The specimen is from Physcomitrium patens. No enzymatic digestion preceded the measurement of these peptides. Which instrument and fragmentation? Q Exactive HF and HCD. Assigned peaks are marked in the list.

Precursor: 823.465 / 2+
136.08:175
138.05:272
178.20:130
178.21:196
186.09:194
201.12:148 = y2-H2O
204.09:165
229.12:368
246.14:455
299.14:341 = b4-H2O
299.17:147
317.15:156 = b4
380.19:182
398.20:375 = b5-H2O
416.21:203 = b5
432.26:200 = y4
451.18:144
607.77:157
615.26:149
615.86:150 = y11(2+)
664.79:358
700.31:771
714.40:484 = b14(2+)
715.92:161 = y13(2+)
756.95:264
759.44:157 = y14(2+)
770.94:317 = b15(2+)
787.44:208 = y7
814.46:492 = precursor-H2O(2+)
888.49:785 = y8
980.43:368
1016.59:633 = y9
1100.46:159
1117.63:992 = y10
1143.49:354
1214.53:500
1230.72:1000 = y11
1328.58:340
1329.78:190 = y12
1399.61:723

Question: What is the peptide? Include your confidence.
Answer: GASTVLTKTQNIGRIS
Est. probability: 99%
Likely also present: VEEINHEEYANALN, charge 2, m/z 822.88; its peaks: 229.12 -> b2, 246.14 -> y2, 980.43 -> b8, 1143.49 -> b9, 1214.53 -> b10, 1328.58 -> b11, 1399.61 -> b12